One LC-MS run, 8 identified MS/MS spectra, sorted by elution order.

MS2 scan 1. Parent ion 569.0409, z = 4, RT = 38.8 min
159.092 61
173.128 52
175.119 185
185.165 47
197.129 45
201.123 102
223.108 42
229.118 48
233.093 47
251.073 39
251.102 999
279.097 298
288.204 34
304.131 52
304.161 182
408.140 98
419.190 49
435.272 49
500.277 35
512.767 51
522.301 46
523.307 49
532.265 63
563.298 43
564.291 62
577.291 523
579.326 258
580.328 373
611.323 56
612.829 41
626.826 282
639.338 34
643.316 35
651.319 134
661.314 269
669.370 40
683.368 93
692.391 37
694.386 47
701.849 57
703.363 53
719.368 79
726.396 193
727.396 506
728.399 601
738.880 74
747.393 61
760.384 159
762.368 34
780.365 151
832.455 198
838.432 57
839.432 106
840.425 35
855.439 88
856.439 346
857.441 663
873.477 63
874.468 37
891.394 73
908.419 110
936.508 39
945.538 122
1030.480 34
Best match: RRDPELWAEVLQESNQFR
Assignment confidence: probable
Calculated mass: 2272.1349 Da
Fragment assignments:
159.092 61 Imm-W
173.128 52 unknown
175.119 185 y1
185.165 47 unknown
197.129 45 unknown
201.123 102 unknown
223.108 42 unknown
229.118 48 unknown
233.093 47 unknown
251.073 39 unknown
251.102 999 unknown
279.097 298 unknown
288.204 34 unknown
304.131 52 unknown
304.161 182 unknown
408.140 98 unknown
419.190 49 unknown
435.272 49 unknown
500.277 35 unknown
512.767 51 b8++
522.301 46 unknown
523.307 49 unknown
532.265 63 unknown
563.298 43 unknown
564.291 62 y4
577.291 523 b9++
579.326 258 unknown
580.328 373 unknown
611.323 56 unknown
612.829 41 unknown
626.826 282 b10++
639.338 34 unknown
643.316 35 unknown
651.319 134 y5
661.314 269 unknown
669.370 40 unknown
683.368 93 b11++
692.391 37 unknown
694.386 47 unknown
701.849 57 unknown
703.363 53 unknown
719.368 79 unknown
726.396 193 unknown
727.396 506 unknown
728.399 601 unknown
738.880 74 b12-NH3++
747.393 61 b12++
760.384 159 unknown
762.368 34 unknown
780.365 151 y6
832.455 198 unknown
838.432 57 unknown
839.432 106 unknown
840.425 35 unknown
855.439 88 b14++
856.439 346 unknown
857.441 663 unknown
873.477 63 unknown
874.468 37 unknown
891.394 73 y7-NH3
908.419 110 y7
936.508 39 unknown
945.538 122 unknown
1030.480 34 unknown
Likely co-fragmented peptide: AAGLKDYLLVELDER (3+), giving y2 304.16, y3 419.19, y5 661.31, b7 719.37, y6 760.38, b8 832.46, b9 945.54

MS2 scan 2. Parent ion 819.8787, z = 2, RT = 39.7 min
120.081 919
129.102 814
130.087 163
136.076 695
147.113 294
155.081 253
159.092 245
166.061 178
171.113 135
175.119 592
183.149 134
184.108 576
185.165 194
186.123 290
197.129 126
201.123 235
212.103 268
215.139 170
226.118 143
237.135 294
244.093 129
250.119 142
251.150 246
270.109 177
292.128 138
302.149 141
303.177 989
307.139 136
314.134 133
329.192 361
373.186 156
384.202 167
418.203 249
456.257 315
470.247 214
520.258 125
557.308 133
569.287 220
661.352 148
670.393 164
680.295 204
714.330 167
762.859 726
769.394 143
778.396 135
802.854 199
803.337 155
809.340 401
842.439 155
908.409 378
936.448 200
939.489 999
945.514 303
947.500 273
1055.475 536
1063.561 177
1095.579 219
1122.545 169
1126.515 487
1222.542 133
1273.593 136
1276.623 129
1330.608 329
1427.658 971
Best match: NPPGFAFVEFDDQR
Assignment confidence: secure
Calculated mass: 1637.7474 Da
Fragment assignments:
120.081 919 Imm-F
129.102 814 unknown
130.087 163 unknown
136.076 695 unknown
147.113 294 unknown
155.081 253 int(PG)
159.092 245 unknown
166.061 178 unknown
171.113 135 unknown
175.119 592 y1
183.149 134 unknown
184.108 576 a2
185.165 194 unknown
186.123 290 unknown
197.129 126 unknown
201.123 235 unknown
212.103 268 b2
215.139 170 unknown
226.118 143 unknown
237.135 294 unknown
244.093 129 int(DQ)
250.119 142 unknown
251.150 246 unknown
270.109 177 unknown
292.128 138 b3-NH3
302.149 141 int(PGF)
303.177 989 y2
307.139 136 unknown
314.134 133 unknown
329.192 361 unknown
373.186 156 int(PGFA)
384.202 167 unknown
418.203 249 y3
456.257 315 unknown
470.247 214 unknown
520.258 125 int(PGFAF)
557.308 133 unknown
569.287 220 unknown
661.352 148 unknown
670.393 164 unknown
680.295 204 y5
714.330 167 y12++
762.859 726 y13++
769.394 143 unknown
778.396 135 unknown
802.854 199 unknown
803.337 155 unknown
809.340 401 y6
842.439 155 unknown
908.409 378 y7
936.448 200 unknown
939.489 999 unknown
945.514 303 unknown
947.500 273 unknown
1055.475 536 y8
1063.561 177 unknown
1095.579 219 unknown
1122.545 169 unknown
1126.515 487 y9
1222.542 133 unknown
1273.593 136 y10
1276.623 129 unknown
1330.608 329 y11
1427.658 971 y12

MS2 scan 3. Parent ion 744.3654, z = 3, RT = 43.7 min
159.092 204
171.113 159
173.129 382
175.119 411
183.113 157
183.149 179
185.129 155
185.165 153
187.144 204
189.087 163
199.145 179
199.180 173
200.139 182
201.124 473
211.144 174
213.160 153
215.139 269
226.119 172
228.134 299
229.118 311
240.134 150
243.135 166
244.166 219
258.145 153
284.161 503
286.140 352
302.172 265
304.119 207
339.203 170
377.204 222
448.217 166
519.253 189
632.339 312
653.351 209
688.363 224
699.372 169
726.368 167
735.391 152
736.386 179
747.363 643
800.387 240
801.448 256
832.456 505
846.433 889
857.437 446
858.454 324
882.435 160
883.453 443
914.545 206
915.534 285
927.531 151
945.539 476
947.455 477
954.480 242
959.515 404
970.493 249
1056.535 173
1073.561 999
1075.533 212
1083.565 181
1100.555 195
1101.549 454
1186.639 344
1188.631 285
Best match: ASVKEDLNVNDVFM[Oxidation]YLTEK
Assignment confidence: probable
Calculated mass: 2230.0828 Da
Fragment assignments:
159.092 204 unknown
171.113 159 unknown
173.129 382 unknown
175.119 411 unknown
183.113 157 unknown
183.149 179 unknown
185.129 155 unknown
185.165 153 unknown
187.144 204 unknown
189.087 163 unknown
199.145 179 unknown
199.180 173 unknown
200.139 182 unknown
201.124 473 unknown
211.144 174 unknown
213.160 153 unknown
215.139 269 unknown
226.119 172 unknown
228.134 299 unknown
229.118 311 unknown
240.134 150 b3-H2O
243.135 166 unknown
244.166 219 unknown
258.145 153 b3
284.161 503 unknown
286.140 352 unknown
302.172 265 unknown
304.119 207 unknown
339.203 170 unknown
377.204 222 y3
448.217 166 unknown
519.253 189 unknown
632.339 312 unknown
653.351 209 y5
688.363 224 unknown
699.372 169 unknown
726.368 167 b7-NH3
735.391 152 unknown
736.386 179 y6-CH4SO
747.363 643 unknown
800.387 240 y6
801.448 256 unknown
832.456 505 unknown
846.433 889 unknown
857.437 446 b8
858.454 324 unknown
882.435 160 unknown
883.453 443 y7-CH4SO
914.545 206 unknown
915.534 285 unknown
927.531 151 unknown
945.539 476 unknown
947.455 477 y7
954.480 242 unknown
959.515 404 unknown
970.493 249 unknown
1056.535 173 unknown
1073.561 999 unknown
1075.533 212 unknown
1083.565 181 unknown
1100.555 195 unknown
1101.549 454 unknown
1186.639 344 unknown
1188.631 285 unknown

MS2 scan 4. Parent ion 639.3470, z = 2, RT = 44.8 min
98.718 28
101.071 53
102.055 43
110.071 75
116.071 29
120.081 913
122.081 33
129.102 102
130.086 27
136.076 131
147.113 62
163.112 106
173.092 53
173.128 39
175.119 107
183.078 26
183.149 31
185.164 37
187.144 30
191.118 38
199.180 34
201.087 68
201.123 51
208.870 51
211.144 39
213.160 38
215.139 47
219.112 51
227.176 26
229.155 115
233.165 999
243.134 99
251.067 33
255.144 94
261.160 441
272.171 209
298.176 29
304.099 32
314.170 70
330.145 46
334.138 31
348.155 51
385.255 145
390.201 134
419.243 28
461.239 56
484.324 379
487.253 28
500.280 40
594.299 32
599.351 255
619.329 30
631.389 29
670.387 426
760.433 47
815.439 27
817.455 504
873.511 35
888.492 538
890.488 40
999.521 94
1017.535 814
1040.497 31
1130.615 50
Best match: FLEAFADVLPR
Assignment confidence: secure
Calculated mass: 1276.6816 Da
Fragment assignments:
98.718 28 unknown
101.071 53 unknown
102.055 43 Imm-E
110.071 75 unknown
116.071 29 unknown
120.081 913 Imm-F
122.081 33 unknown
129.102 102 unknown
130.086 27 unknown
136.076 131 unknown
147.113 62 unknown
163.112 106 unknown
173.092 53 int(EA-CO)
173.128 39 unknown
175.119 107 y1
183.078 26 int(EA-H2O)
183.149 31 int(LP-CO)
185.164 37 int(VL-CO)
187.144 30 unknown
191.118 38 int(AF-CO)
199.180 34 unknown
201.087 68 int(EA)
201.123 51 unknown
208.870 51 unknown
211.144 39 int(LP)
213.160 38 int(VL)
215.139 47 int(LE-CO)
219.112 51 int(AF)
227.176 26 unknown
229.155 115 unknown
233.165 999 a2
243.134 99 int(LE)
251.067 33 unknown
255.144 94 y2-NH3
261.160 441 b2
272.171 209 y2
298.176 29 unknown
304.099 32 unknown
314.170 70 int(LEA)
330.145 46 int(EAF-H2O)
334.138 31 int(FAD)
348.155 51 int(EAF)
385.255 145 y3
390.201 134 b3
419.243 28 unknown
461.239 56 b4
484.324 379 y4
487.253 28 unknown
500.280 40 unknown
594.299 32 unknown
599.351 255 y5
619.329 30 unknown
631.389 29 unknown
670.387 426 y6
760.433 47 unknown
815.439 27 unknown
817.455 504 y7
873.511 35 unknown
888.492 538 y8
890.488 40 unknown
999.521 94 y9-H2O
1017.535 814 y9
1040.497 31 unknown
1130.615 50 y10

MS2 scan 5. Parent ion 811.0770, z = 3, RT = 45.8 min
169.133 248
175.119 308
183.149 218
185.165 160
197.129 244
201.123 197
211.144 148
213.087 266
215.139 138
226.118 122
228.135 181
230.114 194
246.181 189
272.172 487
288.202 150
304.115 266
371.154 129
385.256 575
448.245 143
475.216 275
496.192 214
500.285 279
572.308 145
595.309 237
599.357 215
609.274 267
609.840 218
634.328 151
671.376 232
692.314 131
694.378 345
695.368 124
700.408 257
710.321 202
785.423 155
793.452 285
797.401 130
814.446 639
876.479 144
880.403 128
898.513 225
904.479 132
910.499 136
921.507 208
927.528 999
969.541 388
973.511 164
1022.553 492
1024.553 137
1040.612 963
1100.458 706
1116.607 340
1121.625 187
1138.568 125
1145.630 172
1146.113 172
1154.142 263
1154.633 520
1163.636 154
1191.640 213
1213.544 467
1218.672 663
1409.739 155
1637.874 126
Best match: DHGWLTSTSDLPVTQVVFSDVK
Assignment confidence: secure
Calculated mass: 2430.2067 Da
Fragment assignments:
169.133 248 unknown
175.119 308 unknown
183.149 218 unknown
185.165 160 unknown
197.129 244 unknown
201.123 197 unknown
211.144 148 unknown
213.087 266 unknown
215.139 138 unknown
226.118 122 unknown
228.135 181 unknown
230.114 194 unknown
246.181 189 y2
272.172 487 unknown
288.202 150 unknown
304.115 266 int(TSD)
371.154 129 unknown
385.256 575 unknown
448.245 143 y4
475.216 275 unknown
496.192 214 b4
500.285 279 unknown
572.308 145 unknown
595.309 237 y5
599.357 215 unknown
609.274 267 b5
609.840 218 y11++
634.328 151 unknown
671.376 232 unknown
692.314 131 b6-H2O
694.378 345 y6
695.368 124 unknown
700.408 257 unknown
710.321 202 b6
785.423 155 unknown
793.452 285 y7
797.401 130 unknown
814.446 639 unknown
876.479 144 unknown
880.403 128 b8-H2O
898.513 225 unknown
904.479 132 y8-NH3
910.499 136 unknown
921.507 208 y8
927.528 999 unknown
969.541 388 unknown
973.511 164 unknown
1022.553 492 y9
1024.553 137 unknown
1040.612 963 unknown
1100.458 706 b10
1116.607 340 unknown
1121.625 187 y10
1138.568 125 unknown
1145.630 172 unknown
1146.113 172 unknown
1154.142 263 unknown
1154.633 520 unknown
1163.636 154 unknown
1191.640 213 unknown
1213.544 467 b11
1218.672 663 y11
1409.739 155 unknown
1637.874 126 unknown

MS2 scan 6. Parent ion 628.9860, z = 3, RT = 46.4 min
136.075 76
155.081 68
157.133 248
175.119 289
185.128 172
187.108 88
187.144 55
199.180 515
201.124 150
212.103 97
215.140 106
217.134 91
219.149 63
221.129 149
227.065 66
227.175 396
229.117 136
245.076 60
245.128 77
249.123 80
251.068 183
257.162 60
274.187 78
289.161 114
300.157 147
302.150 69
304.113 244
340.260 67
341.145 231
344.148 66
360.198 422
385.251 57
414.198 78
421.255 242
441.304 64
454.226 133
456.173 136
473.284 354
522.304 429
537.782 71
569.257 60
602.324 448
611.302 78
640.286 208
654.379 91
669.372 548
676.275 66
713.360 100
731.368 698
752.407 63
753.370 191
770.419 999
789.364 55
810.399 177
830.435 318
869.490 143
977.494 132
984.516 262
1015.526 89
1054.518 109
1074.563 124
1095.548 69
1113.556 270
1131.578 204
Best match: ALDPNEIGPFVEELANR as its M+1 isotope
Assignment confidence: probable
Calculated mass: 1882.9425 Da
Fragment assignments:
136.075 76 unknown
155.081 68 int(GP)
157.133 248 a2
175.119 289 y1
185.128 172 b2
187.108 88 unknown
187.144 55 unknown
199.180 515 unknown
201.124 150 int(LD-CO)
212.103 97 int(PN)
215.140 106 unknown
217.134 91 int(PF-CO)
219.149 63 unknown
221.129 149 unknown
227.065 66 unknown
227.175 396 unknown
229.117 136 int(LD)
245.076 60 unknown
245.128 77 int(PF)
249.123 80 unknown
251.068 183 unknown
257.162 60 unknown
274.187 78 unknown
289.161 114 y2
300.157 147 b3
302.150 69 int(GPF)
304.113 244 unknown
340.260 67 unknown
341.145 231 int(PNE)
344.148 66 unknown
360.198 422 y3
385.251 57 unknown
414.198 78 int(NEIG)
421.255 242 unknown
441.304 64 unknown
454.226 133 int(PNEI)
456.173 136 int(DPNE)
473.284 354 y4
522.304 429 unknown
537.782 71 y9++
569.257 60 unknown
602.324 448 y5
611.302 78 unknown
640.286 208 b6
654.379 91 unknown
669.372 548 unknown
676.275 66 unknown
713.360 100 y6-H2O
731.368 698 y6
752.407 63 unknown
753.370 191 b7
770.419 999 unknown
789.364 55 unknown
810.399 177 b8
830.435 318 y7
869.490 143 unknown
977.494 132 y8
984.516 262 unknown
1015.526 89 unknown
1054.518 109 b10
1074.563 124 y9
1095.548 69 unknown
1113.556 270 unknown
1131.578 204 y10

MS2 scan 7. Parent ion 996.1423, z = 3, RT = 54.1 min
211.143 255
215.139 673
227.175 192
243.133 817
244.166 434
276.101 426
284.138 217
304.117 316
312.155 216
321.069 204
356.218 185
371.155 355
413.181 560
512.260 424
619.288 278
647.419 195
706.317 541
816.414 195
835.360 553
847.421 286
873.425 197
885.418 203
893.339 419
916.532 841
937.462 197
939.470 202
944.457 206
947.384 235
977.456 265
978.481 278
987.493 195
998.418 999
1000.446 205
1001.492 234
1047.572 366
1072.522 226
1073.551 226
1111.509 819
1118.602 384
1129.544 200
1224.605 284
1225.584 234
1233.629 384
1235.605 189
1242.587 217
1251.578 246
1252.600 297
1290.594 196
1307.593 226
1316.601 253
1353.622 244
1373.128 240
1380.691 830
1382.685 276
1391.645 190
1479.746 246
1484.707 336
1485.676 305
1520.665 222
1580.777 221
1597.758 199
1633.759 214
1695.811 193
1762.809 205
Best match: ELLETATYETHTLMEILYESSC[Carbamidomethyl]QPK
Assignment confidence: secure
Calculated mass: 2985.3987 Da
Fragment assignments:
211.143 255 unknown
215.139 673 a2
227.175 192 unknown
243.133 817 b2
244.166 434 y2
276.101 426 unknown
284.138 217 unknown
304.117 316 unknown
312.155 216 unknown
321.069 204 unknown
356.218 185 b3
371.155 355 unknown
413.181 560 unknown
512.260 424 unknown
619.288 278 y5
647.419 195 unknown
706.317 541 y6
816.414 195 unknown
835.360 553 y7
847.421 286 unknown
873.425 197 unknown
885.418 203 unknown
893.339 419 unknown
916.532 841 unknown
937.462 197 unknown
939.470 202 unknown
944.457 206 unknown
947.384 235 unknown
977.456 265 unknown
978.481 278 unknown
987.493 195 unknown
998.418 999 y8
1000.446 205 unknown
1001.492 234 unknown
1047.572 366 unknown
1072.522 226 unknown
1073.551 226 unknown
1111.509 819 y9
1118.602 384 unknown
1129.544 200 unknown
1224.605 284 y10
1225.584 234 unknown
1233.629 384 unknown
1235.605 189 unknown
1242.587 217 y21-H2O++
1251.578 246 y21++
1252.600 297 unknown
1290.594 196 unknown
1307.593 226 y22-NH3++
1316.601 253 unknown
1353.622 244 y11
1373.128 240 unknown
1380.691 830 unknown
1382.685 276 unknown
1391.645 190 unknown
1479.746 246 unknown
1484.707 336 b13-H2O
1485.676 305 unknown
1520.665 222 unknown
1580.777 221 unknown
1597.758 199 y13
1633.759 214 b14
1695.811 193 unknown
1762.809 205 b15

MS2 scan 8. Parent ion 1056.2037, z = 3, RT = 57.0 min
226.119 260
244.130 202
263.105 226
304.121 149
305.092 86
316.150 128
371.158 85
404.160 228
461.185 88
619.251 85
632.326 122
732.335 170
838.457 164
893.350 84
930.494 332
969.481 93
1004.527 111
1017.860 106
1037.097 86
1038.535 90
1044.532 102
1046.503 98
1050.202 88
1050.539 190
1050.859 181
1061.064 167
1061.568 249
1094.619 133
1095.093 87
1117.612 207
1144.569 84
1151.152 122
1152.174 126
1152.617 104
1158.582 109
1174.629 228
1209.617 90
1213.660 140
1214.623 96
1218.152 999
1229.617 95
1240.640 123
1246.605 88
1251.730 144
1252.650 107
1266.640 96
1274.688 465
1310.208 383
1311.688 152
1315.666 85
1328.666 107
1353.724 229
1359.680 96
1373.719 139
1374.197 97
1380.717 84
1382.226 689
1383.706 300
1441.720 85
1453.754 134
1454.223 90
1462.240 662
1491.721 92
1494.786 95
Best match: DKC[Carbamidomethyl]GSAISNLNFAIWILGNFGTVEEVRR
Assignment confidence: probable
Calculated mass: 3165.6030 Da
Fragment assignments:
226.119 260 b2-H2O
244.130 202 b2
263.105 226 unknown
304.121 149 unknown
305.092 86 int(C[Carbamidomethyl]GS)
316.150 128 unknown
371.158 85 unknown
404.160 228 b3
461.185 88 b4
619.251 85 b6
632.326 122 y11++
732.335 170 b7
838.457 164 y14++
893.350 84 unknown
930.494 332 y16++
969.481 93 unknown
1004.527 111 unknown
1017.860 106 y27+++
1037.097 86 unknown
1038.535 90 unknown
1044.532 102 unknown
1046.503 98 b10
1050.202 88 p-H2O+++
1050.539 190 p-NH3+++
1050.859 181 unknown
1061.064 167 y18++
1061.568 249 y18++ iso1
1094.619 133 unknown
1095.093 87 unknown
1117.612 207 y19++
1144.569 84 unknown
1151.152 122 unknown
1152.174 126 unknown
1152.617 104 unknown
1158.582 109 unknown
1174.629 228 y20++
1209.617 90 y21-NH3++
1213.660 140 unknown
1214.623 96 unknown
1218.152 999 y21++
1229.617 95 unknown
1240.640 123 unknown
1246.605 88 y11-NH3
1251.730 144 unknown
1252.650 107 unknown
1266.640 96 unknown
1274.688 465 y22++
1310.208 383 y23++
1311.688 152 unknown
1315.666 85 unknown
1328.666 107 unknown
1353.724 229 y24++
1359.680 96 y12-NH3
1373.719 139 y25-NH3++
1374.197 97 unknown
1380.717 84 unknown
1382.226 689 y25++
1383.706 300 unknown
1441.720 85 unknown
1453.754 134 y26-NH3++
1454.223 90 unknown
1462.240 662 y26++
1491.721 92 b14
1494.786 95 unknown

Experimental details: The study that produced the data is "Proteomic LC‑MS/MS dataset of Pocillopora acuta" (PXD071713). The sample originates from Pocillopora acuta. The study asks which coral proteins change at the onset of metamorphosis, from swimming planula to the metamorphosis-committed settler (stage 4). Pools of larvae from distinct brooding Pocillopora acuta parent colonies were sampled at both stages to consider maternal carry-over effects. Pools of 10 larvae extracted with TFA and neutralised with Tris, reduced (TCEP), alkylated (chloroacetamide), trypsin-digested and C18-desalted. NanoLC on CSH C18 with a 45 min gradient, Q Exactive HF, positive ESI, Top20 DDA. Enzyme used for proteolysis: trypsin. MS/MS on Q Exactive HF, fragmentation by HCD.